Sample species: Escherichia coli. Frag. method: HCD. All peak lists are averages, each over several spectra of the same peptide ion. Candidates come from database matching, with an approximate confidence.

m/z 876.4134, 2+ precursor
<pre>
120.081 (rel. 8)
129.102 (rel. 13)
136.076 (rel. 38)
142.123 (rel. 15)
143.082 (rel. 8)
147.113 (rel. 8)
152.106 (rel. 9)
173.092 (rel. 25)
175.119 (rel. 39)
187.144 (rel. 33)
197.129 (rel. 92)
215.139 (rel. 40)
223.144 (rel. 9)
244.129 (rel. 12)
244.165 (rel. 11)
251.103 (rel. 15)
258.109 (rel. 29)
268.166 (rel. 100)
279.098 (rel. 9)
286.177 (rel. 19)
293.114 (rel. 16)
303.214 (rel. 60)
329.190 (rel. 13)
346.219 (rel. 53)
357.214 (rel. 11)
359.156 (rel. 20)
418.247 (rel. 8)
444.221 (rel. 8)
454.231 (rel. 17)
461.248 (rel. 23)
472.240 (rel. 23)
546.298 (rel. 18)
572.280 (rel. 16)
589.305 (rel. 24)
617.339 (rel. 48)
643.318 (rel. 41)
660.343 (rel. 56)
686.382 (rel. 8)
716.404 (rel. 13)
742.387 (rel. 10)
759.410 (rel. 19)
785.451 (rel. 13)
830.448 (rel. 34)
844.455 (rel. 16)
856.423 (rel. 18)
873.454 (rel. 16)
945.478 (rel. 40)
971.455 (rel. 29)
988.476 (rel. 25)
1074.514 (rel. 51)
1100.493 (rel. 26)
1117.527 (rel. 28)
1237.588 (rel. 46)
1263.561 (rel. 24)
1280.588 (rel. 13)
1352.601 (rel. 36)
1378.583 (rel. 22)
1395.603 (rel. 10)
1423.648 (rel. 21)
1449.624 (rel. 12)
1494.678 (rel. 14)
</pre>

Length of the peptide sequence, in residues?
15 amino acid residues.

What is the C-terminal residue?
Arginine, R.

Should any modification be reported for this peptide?
Reportable modification: yes; carbamylation on T2.

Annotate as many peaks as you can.
imm. Y 136.076 | y1 175.119 | internal AAD 258.109 | y2 303.214 | b3 329.190 | y3 418.247 | y4 546.298 | y5 617.339 | y6 716.404 | y7 830.448 | y8 945.478 | y9 1074.514 | y10 1237.588 | y11 1352.601 | y12 1423.648 | b13 1449.624 | y13 1494.678

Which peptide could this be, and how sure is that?
LT(+43.01)AADYEDNVAQDKR
Posterior probability: 99%
Not ruled out: -

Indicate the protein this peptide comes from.
2-methylcitrate dehydratase (prpD, P77243), residues 361 to 375.

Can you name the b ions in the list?
b3 and b13.

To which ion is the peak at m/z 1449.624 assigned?
You are looking at b13 at m/z 1449.624, which corresponds to the first 13 residues (LTAADYEDNVAQD), charge 1+.